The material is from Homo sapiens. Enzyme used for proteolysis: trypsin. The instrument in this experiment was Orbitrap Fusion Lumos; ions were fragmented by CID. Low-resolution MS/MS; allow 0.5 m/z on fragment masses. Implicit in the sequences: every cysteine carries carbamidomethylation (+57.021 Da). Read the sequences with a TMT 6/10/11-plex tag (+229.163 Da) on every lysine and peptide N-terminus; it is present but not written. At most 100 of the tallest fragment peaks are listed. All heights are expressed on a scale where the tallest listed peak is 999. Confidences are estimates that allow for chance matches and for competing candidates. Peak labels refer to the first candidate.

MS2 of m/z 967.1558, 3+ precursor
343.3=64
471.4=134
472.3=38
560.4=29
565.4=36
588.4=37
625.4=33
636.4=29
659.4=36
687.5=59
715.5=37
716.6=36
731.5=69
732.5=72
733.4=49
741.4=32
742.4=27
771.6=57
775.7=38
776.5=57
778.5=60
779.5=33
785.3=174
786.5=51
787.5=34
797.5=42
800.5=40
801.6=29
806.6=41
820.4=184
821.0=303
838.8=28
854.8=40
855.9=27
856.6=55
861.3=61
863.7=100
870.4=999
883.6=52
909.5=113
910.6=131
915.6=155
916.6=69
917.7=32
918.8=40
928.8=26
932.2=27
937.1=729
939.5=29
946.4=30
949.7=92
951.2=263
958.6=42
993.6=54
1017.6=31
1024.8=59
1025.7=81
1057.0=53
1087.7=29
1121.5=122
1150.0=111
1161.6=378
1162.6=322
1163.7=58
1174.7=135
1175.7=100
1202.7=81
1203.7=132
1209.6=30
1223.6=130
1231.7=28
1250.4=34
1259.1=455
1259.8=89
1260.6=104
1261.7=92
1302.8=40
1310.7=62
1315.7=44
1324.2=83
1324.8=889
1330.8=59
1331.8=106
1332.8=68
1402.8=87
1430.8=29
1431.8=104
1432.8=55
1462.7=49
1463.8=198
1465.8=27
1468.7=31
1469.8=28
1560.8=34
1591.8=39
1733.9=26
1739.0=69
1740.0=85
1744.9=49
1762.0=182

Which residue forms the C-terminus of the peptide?
H = histidine.

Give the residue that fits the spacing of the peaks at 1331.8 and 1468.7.
Spacing 136.9 -> histidine (H), residue mass 137.1.

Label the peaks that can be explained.
  471.4 b3-H2O
  472.3 b3-H2O isotope
  560.4 a4
  588.4 b4
  659.4 y6
  687.5 b5
  785.3 b14^2 or y14^2
  800.5 b6
  820.4 b15^2
  863.7 y16^2
  870.4 b16^2
  909.5 b17-H2O^2
  915.6 b7
  916.6 b7 isotope
  918.8 b17^2
  949.7 y18^2
  1121.5 b20^2
  1150.0 b21^2
  1161.6 y10
  1162.6 y10 isotope
  1174.7 b10
  1175.7 b10 isotope
  1203.7 a11
  1223.6 b22^2
  1231.7 b11
  1259.1 b23^2
  1260.6 y11
  1261.7 y11 isotope
  1302.8 a12
  1324.2 b24^2
  1330.8 b12
  1331.8 y12
  1332.8 y12 isotope
  1431.8 b13
  1432.8 b13 isotope
  1468.7 y13
  1469.8 y13 isotope
  1739.0 b16
  1740.0 b16 isotope

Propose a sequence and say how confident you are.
{"TTGVVLDSGDGVTHAVPIYEGFAMPH": 0.99}

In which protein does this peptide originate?
Beta-centractin (ACTR1B, P42025), residues 153 to 178 (shared; other genes: 1).